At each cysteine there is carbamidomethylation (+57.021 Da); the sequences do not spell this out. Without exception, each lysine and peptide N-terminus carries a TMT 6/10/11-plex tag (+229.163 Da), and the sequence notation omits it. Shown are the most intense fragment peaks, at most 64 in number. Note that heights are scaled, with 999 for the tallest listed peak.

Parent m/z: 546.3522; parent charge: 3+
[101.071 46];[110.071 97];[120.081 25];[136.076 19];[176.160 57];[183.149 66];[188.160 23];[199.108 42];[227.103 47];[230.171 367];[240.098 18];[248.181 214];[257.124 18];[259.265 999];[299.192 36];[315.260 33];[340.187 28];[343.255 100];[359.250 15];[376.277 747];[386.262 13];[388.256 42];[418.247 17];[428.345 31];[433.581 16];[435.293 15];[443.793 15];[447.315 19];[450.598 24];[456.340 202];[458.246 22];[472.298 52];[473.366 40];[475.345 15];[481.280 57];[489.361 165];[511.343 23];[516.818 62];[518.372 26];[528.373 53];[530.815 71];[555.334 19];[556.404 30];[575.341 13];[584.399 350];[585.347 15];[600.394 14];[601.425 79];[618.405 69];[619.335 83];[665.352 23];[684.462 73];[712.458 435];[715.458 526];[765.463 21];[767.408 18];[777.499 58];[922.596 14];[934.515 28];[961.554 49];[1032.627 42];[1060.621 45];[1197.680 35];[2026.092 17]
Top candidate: LIQQPLPELK
Probability: 99%
PTMs: only the fixed ones; Elemental formula: C71[13C]8H135N15[15N]2O19; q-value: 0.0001; Taxon: Bacillus subtilis; Residues the ladder does not order: P5-L6
Annotation:
376.277 → y1
489.361 → y2
618.405 → y3
715.458 → y4
343.255 → b1
456.340 → b2
584.399 → b3
712.458 → b4
922.596 → b6
359.250 → y1-NH3
600.394 → y3-H2O
315.260 → a1
428.345 → a2
556.404 → a3
684.462 → a4
199.108 → PE-CO internal
227.103 → PE internal
257.124 → QQ internal
340.187 → LPE internal
101.071 → imm. Q
230.171 → whole tag

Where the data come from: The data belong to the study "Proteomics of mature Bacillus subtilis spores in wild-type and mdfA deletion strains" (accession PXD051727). Derived from Bacillus subtilis PY79. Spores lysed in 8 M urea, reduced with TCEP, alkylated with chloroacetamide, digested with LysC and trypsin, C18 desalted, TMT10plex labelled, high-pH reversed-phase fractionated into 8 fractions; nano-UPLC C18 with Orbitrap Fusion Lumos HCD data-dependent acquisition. Sample details: strain: PY79; material: mature spores; extract: high pH reversed-phase peptide fraction; fraction: 6. Peptides were generated by digestion with trypsin.